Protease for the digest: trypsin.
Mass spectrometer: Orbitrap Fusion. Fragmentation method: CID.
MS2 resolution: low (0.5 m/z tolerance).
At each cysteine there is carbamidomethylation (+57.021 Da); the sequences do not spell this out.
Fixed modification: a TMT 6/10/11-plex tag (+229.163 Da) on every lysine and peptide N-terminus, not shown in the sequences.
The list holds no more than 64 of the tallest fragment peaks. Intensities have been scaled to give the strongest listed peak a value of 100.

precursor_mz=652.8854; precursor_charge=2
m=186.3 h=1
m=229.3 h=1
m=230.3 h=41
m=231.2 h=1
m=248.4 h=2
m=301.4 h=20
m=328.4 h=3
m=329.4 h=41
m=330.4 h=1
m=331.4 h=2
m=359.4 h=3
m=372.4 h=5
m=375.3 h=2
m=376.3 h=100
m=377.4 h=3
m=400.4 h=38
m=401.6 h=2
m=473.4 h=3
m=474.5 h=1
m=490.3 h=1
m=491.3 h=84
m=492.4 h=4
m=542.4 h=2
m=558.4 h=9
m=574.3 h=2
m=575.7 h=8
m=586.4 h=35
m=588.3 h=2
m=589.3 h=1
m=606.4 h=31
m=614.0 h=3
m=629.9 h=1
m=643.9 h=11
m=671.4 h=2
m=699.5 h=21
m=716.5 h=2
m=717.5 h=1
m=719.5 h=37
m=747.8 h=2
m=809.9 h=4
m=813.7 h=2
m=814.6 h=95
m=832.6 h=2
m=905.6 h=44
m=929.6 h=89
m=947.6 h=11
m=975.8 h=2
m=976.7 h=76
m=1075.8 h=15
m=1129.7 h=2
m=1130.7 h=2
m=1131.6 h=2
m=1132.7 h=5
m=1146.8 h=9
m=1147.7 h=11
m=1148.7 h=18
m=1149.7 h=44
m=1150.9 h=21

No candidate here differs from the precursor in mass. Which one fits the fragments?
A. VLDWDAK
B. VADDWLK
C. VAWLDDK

Which one? C, VAWLDDK. The counts of b and y ions that match are 4 for A, 7 for B and 12 for C.

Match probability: 99%
Labelled peaks: 301.4 (a1+), 329.4 (b1+), 359.4 (y1-NH3+), 372.4 (a2+), 376.3 (y1+), 377.4 (y1+ isotope), 400.4 (b2+), 401.6 (b2+ isotope), 473.4 (y2-H2O+), 474.5 (y2-H2O+ isotope), 491.3 (y2+), 492.4 (y2+ isotope), 558.4 (a3+), 586.4 (b3+), 606.4 (y3+), 643.9 (precursor-H2O++), 699.5 (b4+), 719.5 (y4+), 814.6 (b5+), 905.6 (y5+), 929.6 (b6+), 976.7 (y6+)